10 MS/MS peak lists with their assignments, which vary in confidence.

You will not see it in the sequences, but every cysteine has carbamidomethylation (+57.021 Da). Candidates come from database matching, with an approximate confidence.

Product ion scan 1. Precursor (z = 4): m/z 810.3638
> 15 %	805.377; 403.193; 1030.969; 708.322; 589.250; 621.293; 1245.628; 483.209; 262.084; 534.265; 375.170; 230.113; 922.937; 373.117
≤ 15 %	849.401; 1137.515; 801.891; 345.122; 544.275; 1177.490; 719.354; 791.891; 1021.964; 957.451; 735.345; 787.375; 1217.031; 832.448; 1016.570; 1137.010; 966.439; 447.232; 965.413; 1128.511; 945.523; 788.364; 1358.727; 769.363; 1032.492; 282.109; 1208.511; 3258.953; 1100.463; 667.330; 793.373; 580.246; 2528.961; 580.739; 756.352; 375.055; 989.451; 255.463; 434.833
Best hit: KKDGDPDSQEQQLLDFSEPDCPSSSANSR at M+1 - 99%
Bonds covered: 15 of 28
Precursor neutral mass: 3237.426 Da (M+1 peak)
Ion assignments: 805.377 is y8 | 403.193 is y8 2+ | 1030.969 is b18 2+ | 708.322 is y7 | 589.250 is y11 2+ | 621.293 is y6 | 483.209 is y9 2+ | 534.265 is y5 | 922.937 is b16 2+ | 373.117 is internal PDC | 849.401 is b15 2+ | 1137.515 is b20 2+ M+1 | 345.122 is internal CPS | 544.275 is b5 | 1177.490 is y11 | 791.891 is b14 2+ | 1021.964 is b18-H2O 2+ | 957.451 is b17-H2O 2+ | 735.345 is b13 2+ | 787.375 is y8-H2O | 1217.031 is b21 2+ | 1137.010 is b20 2+ | 966.439 is b17 2+ | 447.232 is y4 | 965.413 is y9 | 1128.511 is b20-NH3 2+ | 788.364 is y8-NH3 | 1208.511 is b21-NH3 2+ | 1100.463 is b10 | 580.246 is y11-H2O 2+ | 580.739 is y11-NH3 2+ | 756.352 is b7

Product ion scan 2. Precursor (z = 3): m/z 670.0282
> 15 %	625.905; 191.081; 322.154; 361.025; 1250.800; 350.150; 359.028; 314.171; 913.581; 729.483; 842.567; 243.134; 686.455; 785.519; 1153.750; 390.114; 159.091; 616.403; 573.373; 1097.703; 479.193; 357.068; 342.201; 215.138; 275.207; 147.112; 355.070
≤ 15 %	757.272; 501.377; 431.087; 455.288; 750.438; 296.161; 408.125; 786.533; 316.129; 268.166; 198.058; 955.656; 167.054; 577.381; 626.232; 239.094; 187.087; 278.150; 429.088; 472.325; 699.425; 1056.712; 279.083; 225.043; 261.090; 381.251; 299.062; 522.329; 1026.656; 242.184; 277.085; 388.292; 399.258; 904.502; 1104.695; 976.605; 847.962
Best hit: YWEMM(ox)PPTILIDLLKK at M+1 - 60%; or YWEM(ox)MPPTILIDLLKK at M+1 - 35%
The fragments leave the site open.
Precursor neutral mass: 2007.063 Da (M+1 peak)
Ion assignments, taking the likeliest candidate: 625.905 is y11 2+ | 322.154 is a2 | 1250.800 is y11 | 350.150 is b2 | 729.483 is y6 | 842.567 is y7 | 1153.750 is y10 | 390.114 is internal EMM(ox)-H2O | 159.091 is W immonium | 616.403 is y5 | 479.193 is b3 | 342.201 is internal LID | 215.138 is internal TI | 275.207 is y2 | 147.112 is y1 | 757.272 is b5 | 501.377 is y4 | 455.288 is internal ILID | 296.161 is internal PPT | 408.125 is internal EMM(ox) | 316.129 is internal WE | 955.656 is y8 | 577.381 is y10 2+ | 278.150 is internal PPT-H2O | 699.425 is y12 2+ | 1056.712 is y9 | 279.083 is internal MM(ox) | 261.090 is internal EM | 522.329 is internal PPTIL | 242.184 is internal LK | 388.292 is y3

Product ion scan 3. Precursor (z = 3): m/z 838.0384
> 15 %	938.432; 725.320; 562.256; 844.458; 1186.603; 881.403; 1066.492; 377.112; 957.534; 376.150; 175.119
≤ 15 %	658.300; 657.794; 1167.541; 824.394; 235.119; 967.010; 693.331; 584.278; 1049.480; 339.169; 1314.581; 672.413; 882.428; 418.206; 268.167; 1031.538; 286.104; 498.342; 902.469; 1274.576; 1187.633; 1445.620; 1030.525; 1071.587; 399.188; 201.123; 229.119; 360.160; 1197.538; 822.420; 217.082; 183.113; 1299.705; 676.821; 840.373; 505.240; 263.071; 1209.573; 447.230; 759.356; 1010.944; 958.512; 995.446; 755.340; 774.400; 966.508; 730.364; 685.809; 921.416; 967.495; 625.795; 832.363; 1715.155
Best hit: LDM(ox)VPHLETDM(ox)MQGGVYGSGGER at M+1 - 99%
Bonds covered: 14 of 22
Precursor neutral mass: 2511.093 Da (M+1 peak)
Ion assignments: 938.432 is y10 | 725.320 is y7 | 562.256 is y6 | 881.403 is y9 | 1066.492 is y11 | 376.150 is b3 | 175.119 is y1 | 658.300 is b11 2+ M+1 | 657.794 is b11 2+ | 1167.541 is b10 | 824.394 is y8 | 235.119 is internal PH | 693.331 is internal PHLETD | 584.278 is b10 2+ | 1049.480 is y11-NH3 | 1314.581 is b11 | 418.206 is y4 | 1445.620 is b12 | 201.123 is a2 | 229.119 is b2 | 1197.538 is y12 | 822.420 is b7 | 217.082 is internal TD | 505.240 is y5 | 263.071 is internal DM(ox) | 995.446 is b18-NH3 2+ | 921.416 is y10-NH3

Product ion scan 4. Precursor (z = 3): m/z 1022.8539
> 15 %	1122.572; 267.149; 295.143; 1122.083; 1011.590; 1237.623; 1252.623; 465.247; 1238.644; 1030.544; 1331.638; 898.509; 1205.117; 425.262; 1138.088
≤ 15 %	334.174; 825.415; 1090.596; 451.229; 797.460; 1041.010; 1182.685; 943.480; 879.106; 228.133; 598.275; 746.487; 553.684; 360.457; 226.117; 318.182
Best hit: unassigned
Precursor neutral mass: 3065.540 Da

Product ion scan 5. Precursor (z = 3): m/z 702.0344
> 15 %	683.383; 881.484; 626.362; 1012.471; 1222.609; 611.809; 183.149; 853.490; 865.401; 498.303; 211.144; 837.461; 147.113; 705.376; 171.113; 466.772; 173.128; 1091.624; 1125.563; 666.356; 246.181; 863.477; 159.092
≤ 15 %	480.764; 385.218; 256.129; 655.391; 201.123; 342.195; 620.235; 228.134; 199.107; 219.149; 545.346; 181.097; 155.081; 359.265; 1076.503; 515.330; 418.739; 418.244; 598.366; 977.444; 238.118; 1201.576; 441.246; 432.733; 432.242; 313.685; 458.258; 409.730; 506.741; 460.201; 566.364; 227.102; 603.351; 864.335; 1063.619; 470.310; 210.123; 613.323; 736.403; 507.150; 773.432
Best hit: RVELQGPTPLFCCWLVK at M+1 - 99%
Bonds covered: 13 of 16
Precursor neutral mass: 2103.081 Da (M+1 peak)
Ion assignments: 683.383 is b6 | 881.484 is b8 | 626.362 is b5 | 1012.471 is y7 | 1222.609 is y9 | 611.809 is y9 2+ | 183.149 is internal PL-CO | 853.490 is a8 | 865.401 is y6 | 498.303 is b4 | 211.144 is internal PL | 147.113 is y1 | 705.376 is y5 | 171.113 is internal PT-CO | 1091.624 is b10 | 1125.563 is y8 | 666.356 is b6-NH3 | 246.181 is y2 | 863.477 is b8-H2O | 159.092 is W immonium | 480.764 is b9-H2O 2+ | 385.218 is b3 | 256.129 is internal GPT | 655.391 is a6 | 342.195 is b6 2+ | 620.235 is internal CCWL | 199.107 is internal PT | 545.346 is y4 | 181.097 is internal PT-H2O | 155.081 is internal GP | 359.265 is y3 | 598.366 is a5 | 238.118 is internal GPT-H2O | 441.246 is b8 2+ | 432.733 is b8-NH3 2+ | 432.242 is b8-H2O 2+ | 313.685 is b5 2+ | 506.741 is y7 2+ | 460.201 is internal CWL | 1063.619 is a10 | 470.310 is a4 | 507.150 is internal CCW

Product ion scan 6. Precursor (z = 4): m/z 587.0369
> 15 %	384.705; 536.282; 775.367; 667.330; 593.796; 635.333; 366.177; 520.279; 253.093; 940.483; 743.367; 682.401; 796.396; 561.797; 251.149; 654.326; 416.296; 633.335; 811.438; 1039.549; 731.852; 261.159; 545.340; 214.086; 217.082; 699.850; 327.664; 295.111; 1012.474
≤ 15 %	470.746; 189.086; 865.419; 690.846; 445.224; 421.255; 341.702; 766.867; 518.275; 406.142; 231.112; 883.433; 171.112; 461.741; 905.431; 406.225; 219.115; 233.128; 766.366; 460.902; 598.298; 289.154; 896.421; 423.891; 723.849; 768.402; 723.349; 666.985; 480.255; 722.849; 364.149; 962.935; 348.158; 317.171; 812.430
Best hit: GIIHDPYSEFM(ox)VEEHELRK - 99%
Bonds covered: 14 of 18
Precursor neutral mass: 2344.118 Da
Ion assignments: 536.282 is b5 | 775.367 is y12 2+ | 667.330 is y10 2+ | 593.796 is y9 2+ | 635.333 is y10-CH4SO 2+ | 366.177 is internal IHD | 520.279 is y8 2+ | 253.093 is internal HD | 940.483 is y7 | 743.367 is y12-CH4SO 2+ | 682.401 is y5 | 796.396 is b7 | 561.797 is y9-CH4SO 2+ | 251.149 is internal IH | 416.296 is y3 | 633.335 is b6 | 811.438 is y6 | 1039.549 is y8 | 731.852 is y11 2+ | 545.340 is y4 | 217.082 is internal SE | 699.850 is y11-CH4SO 2+ | 295.111 is internal FM(ox) | 1012.474 is b9 | 470.746 is y7 2+ | 189.086 is internal SE-CO | 865.419 is b8-H2O | 445.224 is y10 3+ | 421.255 is b4 | 341.702 is y5 2+ | 766.867 is y12-H2O 2+ M+1 | 518.275 is b5-H2O | 883.433 is b8 | 171.112 is b2 | 461.741 is y7-H2O 2+ | 905.431 is y14 2+ | 406.225 is y6 2+ | 766.366 is y12-H2O 2+ | 896.421 is y14-H2O 2+ | 723.849 is y11-NH3 2+ M+1 | 768.402 is a7 | 723.349 is y11-NH3 2+ | 722.849 is y11-H2O 2+ | 364.149 is internal SEF | 962.935 is y15 2+ | 348.158 is internal PYS | 317.171 is b6 2+ | 812.430 is y6 M+1

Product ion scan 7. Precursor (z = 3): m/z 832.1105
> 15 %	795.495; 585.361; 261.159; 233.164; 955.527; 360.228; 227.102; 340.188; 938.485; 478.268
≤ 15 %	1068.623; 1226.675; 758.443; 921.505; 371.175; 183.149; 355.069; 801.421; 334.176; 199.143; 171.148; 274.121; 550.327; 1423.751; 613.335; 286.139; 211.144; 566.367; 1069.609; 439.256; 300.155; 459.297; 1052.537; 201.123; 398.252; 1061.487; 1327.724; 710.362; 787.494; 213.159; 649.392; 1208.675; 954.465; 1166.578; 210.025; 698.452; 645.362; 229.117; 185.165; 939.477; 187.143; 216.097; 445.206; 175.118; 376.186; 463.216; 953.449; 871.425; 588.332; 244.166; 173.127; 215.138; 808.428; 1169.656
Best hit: FIVVEGLYMNTGTICPLPELVK at M+1 - 99%
Bonds covered: 16 of 21
Precursor neutral mass: 2493.310 Da (M+1 peak)
Ion assignments: 795.495 is y7 | 585.361 is y5 | 261.159 is b2 | 233.164 is a2 | 955.527 is y8 | 360.228 is b3 | 227.102 is internal PE | 340.188 is internal LPE | 478.268 is y8 2+ | 1068.623 is y9 | 1226.675 is y11 | 758.443 is b7 | 921.505 is b8 | 371.175 is internal ICP | 183.149 is internal PL-CO | 334.176 is internal GLY | 199.143 is internal VV | 171.148 is internal VV-CO | 274.121 is internal IC | 550.327 is internal PLPEL | 1423.751 is y13-H2O | 286.139 is internal VEG | 211.144 is internal PL | 1069.609 is y9 M+1 | 439.256 is internal PELV | 300.155 is internal EGL | 459.297 is b4 | 1052.537 is b9 | 201.123 is internal VE-CO | 398.252 is y7 2+ | 1327.724 is y12 | 213.159 is internal IV | 649.392 is internal PLPELV | 1208.675 is y11-H2O | 1166.578 is b10 | 698.452 is y6 | 645.362 is b6 | 229.117 is internal VE | 185.165 is internal IV-CO | 187.143 is internal TI-CO | 216.097 is internal NT | 463.216 is internal EGLY | 588.332 is b5 | 215.138 is internal TI | 1169.656 is y10

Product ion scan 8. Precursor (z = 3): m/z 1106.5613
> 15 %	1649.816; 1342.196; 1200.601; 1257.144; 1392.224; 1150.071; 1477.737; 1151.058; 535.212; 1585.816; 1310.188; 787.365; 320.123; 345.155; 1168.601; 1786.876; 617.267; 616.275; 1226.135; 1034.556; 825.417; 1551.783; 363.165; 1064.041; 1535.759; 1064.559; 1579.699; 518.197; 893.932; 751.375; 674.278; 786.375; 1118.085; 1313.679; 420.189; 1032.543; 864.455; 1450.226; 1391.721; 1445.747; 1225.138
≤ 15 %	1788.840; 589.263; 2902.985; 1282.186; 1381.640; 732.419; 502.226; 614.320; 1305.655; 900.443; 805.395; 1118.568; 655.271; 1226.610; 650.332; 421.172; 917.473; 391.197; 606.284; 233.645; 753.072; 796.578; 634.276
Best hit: no confident match
Precursor neutral mass: 3316.662 Da

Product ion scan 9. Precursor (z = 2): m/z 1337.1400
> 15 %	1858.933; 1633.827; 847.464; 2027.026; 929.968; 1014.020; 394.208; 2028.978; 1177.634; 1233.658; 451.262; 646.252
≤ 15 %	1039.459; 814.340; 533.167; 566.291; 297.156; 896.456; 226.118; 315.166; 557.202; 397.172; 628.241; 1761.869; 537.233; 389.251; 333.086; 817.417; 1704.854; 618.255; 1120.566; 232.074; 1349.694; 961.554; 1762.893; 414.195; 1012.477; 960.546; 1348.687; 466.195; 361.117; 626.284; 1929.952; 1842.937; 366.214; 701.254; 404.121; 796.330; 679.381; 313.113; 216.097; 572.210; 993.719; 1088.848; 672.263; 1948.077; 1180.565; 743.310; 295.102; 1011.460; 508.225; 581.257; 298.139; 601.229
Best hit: EIGDCAPAPGAPSTDLCLPALDYLR at M+1 - 99%
Bonds covered: 14 of 24
Precursor neutral mass: 2672.265 Da (M+1 peak)
Ion assignments: 1858.933 is y17 | 1633.827 is y14 | 847.464 is y7 | 2027.026 is y19 | 929.968 is y17 2+ | 1014.020 is y19 2+ | 394.208 is internal PAPGA | 1233.658 is y10 | 451.262 is y3 | 646.252 is b6 | 1039.459 is b11 | 814.340 is b8 | 566.291 is y4 | 297.156 is internal APGA | 226.118 is internal APG | 557.202 is b5-H2O | 397.172 is b4-H2O | 628.241 is b6-H2O | 1761.869 is y16 | 333.086 is internal GDC | 817.417 is y14 2+ | 1704.854 is y15 | 618.255 is a6 | 1120.566 is y9 | 232.074 is internal CA | 1349.694 is y11 M+1 | 961.554 is y8 M+1 | 1762.893 is y16 M+1 | 1012.477 is a11 M+1 | 960.546 is y8 | 1348.687 is y11 | 1929.952 is y18 | 404.121 is internal GDCA | 796.330 is b8-H2O | 679.381 is y5 | 743.310 is b7 | 1011.460 is a11

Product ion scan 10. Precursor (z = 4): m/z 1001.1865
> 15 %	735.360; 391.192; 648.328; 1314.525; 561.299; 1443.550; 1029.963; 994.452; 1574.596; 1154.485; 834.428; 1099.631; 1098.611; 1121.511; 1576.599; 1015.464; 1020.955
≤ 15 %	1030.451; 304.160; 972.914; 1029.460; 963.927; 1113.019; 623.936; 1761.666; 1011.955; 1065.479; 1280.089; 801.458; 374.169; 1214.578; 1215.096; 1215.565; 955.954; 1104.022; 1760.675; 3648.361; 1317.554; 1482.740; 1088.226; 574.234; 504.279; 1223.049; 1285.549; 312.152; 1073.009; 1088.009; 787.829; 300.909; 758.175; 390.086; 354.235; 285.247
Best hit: no reliable match
Precursor neutral mass: 4000.717 Da

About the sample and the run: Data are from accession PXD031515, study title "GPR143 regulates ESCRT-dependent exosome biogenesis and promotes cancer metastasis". Sample organism: Homo sapiens. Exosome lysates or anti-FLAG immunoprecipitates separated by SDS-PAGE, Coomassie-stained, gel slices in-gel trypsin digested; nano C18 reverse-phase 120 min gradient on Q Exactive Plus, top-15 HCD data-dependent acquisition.